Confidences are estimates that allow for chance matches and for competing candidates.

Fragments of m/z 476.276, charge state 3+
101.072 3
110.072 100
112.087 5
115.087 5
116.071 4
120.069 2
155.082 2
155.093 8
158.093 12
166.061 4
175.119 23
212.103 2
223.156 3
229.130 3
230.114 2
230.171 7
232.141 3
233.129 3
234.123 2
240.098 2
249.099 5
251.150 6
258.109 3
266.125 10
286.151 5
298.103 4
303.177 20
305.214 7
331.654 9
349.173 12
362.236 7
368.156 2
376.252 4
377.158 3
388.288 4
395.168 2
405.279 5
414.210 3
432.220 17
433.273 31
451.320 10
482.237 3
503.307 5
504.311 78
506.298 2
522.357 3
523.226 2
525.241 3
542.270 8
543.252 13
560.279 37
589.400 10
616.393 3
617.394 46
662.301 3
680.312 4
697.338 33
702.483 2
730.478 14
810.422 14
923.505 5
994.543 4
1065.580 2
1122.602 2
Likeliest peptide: [TMTpro]-GAALLHQEGAR, probability 0.99
Explained intensity: 84%; Stretches of unproven order: G9-A10
Marked peaks: y1 at 175.119, y3 at 303.177, y4 at 432.220, y5 at 560.279, y6 at 697.338, y6^2+ at 349.173, y7 at 810.422, y8 at 923.505, y9 at 994.543, y10 at 1065.580, b1 at 362.236, b2 at 433.273, b3 at 504.311, b4 at 617.394, b5 at 730.478, y1-17 at 158.093, y2-17 at 229.130, y3-17 at 286.151, y4-18 at 414.210, y5-18 at 542.270, y5-17 at 543.252, y6-17 at 680.312, a2 at 405.279, a4 at 589.400, a5 at 702.483, LH-28 internal at 223.156, QE-28 internal at 230.114, QE-18 internal at 240.098, LH internal at 251.150, QE internal at 258.109, HQ internal at 266.125, HQE-18 internal at 377.158, HQE internal at 395.168, imm(Q) at 101.072, imm(H) at 110.072, imm(R-17) at 112.087, cleaved tag at 305.214

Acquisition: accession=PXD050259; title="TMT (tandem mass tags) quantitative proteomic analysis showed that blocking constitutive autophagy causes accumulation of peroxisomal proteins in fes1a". Source organism: Arabidopsis thaliana. The sample: material: seedlings; medium: MS solid medium. Digest: trypsin. MS2 spectra: HCD, acquired on Q Exactive HF.